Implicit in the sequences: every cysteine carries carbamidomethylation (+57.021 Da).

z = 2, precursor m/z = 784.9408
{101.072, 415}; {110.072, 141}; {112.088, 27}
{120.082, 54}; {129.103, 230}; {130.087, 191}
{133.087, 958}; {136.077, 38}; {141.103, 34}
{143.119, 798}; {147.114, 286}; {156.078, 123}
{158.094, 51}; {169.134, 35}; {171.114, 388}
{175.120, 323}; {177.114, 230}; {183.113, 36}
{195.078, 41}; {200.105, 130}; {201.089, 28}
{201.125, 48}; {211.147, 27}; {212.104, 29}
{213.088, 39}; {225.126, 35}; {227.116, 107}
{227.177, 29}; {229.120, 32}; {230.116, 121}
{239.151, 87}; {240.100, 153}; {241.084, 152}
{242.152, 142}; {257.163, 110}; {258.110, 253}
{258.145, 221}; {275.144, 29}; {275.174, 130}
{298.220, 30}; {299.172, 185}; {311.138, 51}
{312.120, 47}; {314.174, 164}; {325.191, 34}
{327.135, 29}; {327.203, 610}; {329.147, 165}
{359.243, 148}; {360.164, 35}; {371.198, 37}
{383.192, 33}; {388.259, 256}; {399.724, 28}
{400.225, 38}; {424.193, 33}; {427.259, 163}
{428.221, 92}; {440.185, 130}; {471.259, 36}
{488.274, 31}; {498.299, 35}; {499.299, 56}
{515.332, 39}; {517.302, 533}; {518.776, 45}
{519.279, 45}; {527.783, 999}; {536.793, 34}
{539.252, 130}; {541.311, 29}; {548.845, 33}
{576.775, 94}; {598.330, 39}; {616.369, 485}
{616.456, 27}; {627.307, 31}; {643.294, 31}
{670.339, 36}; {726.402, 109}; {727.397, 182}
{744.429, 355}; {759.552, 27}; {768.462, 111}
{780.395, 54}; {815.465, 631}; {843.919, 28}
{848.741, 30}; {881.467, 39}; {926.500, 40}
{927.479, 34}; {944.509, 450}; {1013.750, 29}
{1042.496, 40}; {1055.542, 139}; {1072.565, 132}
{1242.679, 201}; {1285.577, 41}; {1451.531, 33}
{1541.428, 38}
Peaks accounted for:
m/z 147.114: y1
m/z 275.174: y2
m/z 388.259: y3
m/z 517.302: y4
m/z 616.369: y5
m/z 744.429: y6
m/z 815.465: y7
m/z 944.509: y8
m/z 1072.565: y9
m/z 536.793: y9^2+
m/z 1242.679: y11
m/z 129.103: y1-H2O
m/z 130.087: y1-NH3
m/z 257.163: y2-H2O
m/z 258.145: y2-NH3
m/z 727.397: y6-NH3
m/z 399.724: y7-NH3^2+
m/z 926.500: y8-H2O
m/z 927.479: y8-NH3
m/z 1055.542: y9-NH3
m/z 527.783: y9-H2O^2+
m/z 299.172: int GIQ
m/z 311.138: int QEA-H2O
m/z 329.147: int QEA
m/z 371.198: int IQE
m/z 101.072: Q immonium
m/z 112.088: R-NH3 immonium
Possible sequences:
1) [+42.0106]-RKGIQEAQVELQK (90%)
PTMs: acetylation on the N-terminus
Chemical formula: C67H117N21O22
Calculated mass: 1567.8682 Da
Precursor error: -0.7 ppm
Intensity explained: 46%
Cleavages seen: 10 of 12
Organism: Homo sapiens
Residues whose order the peaks leave open: R1-K2, G3-I4

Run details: The sample comes from Homo sapiens. Sample details: material: cell line. The experiment used HCD for fragmentation.